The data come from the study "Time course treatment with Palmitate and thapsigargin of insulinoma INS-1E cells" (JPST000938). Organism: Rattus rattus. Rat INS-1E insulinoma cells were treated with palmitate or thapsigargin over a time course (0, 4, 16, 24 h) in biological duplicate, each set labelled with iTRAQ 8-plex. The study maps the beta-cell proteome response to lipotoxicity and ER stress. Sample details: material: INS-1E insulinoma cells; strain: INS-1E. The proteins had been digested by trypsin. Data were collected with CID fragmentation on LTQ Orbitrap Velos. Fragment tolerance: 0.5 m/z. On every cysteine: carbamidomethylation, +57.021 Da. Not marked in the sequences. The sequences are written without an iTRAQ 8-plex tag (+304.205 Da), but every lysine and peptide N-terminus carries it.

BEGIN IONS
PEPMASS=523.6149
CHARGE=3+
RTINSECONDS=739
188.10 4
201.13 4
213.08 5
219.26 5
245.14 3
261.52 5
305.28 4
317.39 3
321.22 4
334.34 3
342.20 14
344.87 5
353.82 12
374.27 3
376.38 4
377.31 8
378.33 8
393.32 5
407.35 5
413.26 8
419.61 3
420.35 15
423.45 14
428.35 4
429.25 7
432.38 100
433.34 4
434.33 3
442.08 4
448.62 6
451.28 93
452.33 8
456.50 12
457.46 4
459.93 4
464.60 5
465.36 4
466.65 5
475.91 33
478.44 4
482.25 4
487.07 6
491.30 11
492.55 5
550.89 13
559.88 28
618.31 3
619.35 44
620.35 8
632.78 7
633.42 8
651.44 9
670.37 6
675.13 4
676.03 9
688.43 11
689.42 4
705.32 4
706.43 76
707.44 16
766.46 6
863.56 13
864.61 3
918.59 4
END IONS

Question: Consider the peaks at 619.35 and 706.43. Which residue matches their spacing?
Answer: The gap is 87.08, which matches serine (S), residue mass 87.03.

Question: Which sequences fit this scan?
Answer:
1. DAQSPDEAK, 99%

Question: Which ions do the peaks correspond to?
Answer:
ion	m/z
b4²⁺	353.82
b1	420.35
y5-H2O²⁺	423.45
y5²⁺	432.38
y1	451.28
y1+i	452.33
y6²⁺	475.91
b2	491.30
b8-H2O²⁺	550.89
b8²⁺	559.88
b3	619.35
b3+i	620.35
y3-H2O	633.42
y3	651.44
b4-H2O	688.43
b4	706.43
b4+i	707.44
y4	766.46
y5	863.56
y5+i	864.61
b6	918.59

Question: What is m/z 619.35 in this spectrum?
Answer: The ion observed at m/z 619.35 is b3. It represents the first 3 residues (DAQ), charge 1+.

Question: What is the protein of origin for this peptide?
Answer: Sister chromatid cohesion protein PDS5 homolog A (Pds5a, A4L9P7, Rattus norvegicus), residues 1061 to 1069.